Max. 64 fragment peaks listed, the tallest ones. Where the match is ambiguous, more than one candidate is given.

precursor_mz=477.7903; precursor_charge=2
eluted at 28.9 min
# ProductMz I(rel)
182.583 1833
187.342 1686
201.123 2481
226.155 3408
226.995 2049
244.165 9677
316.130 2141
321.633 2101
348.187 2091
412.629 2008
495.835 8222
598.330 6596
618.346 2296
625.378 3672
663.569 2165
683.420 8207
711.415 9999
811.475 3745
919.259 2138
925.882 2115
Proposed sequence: QRIEALPK (good, 90%)
Mods: none; Formula: C42H75N13O12; Matched intensity: 48%; Cleavages seen: 2 of 7; Organism: Chlorobaculum tepidum; Observed mass: 953.566 Da; Stretches of unproven order: Q1-A5, P7-K8
Annotated peaks:
mz,ion
244.165,y2
598.330,b5
711.415,b6
226.155,y2-18
683.420,a6

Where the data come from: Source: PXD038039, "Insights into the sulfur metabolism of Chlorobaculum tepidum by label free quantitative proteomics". Species of origin: Chlorobaculum tepidum TLS. Sample details: material: extracellular sulfur globules; time: 40 hours post incubation. The protease used was trypsin. The fragments were produced by HCD.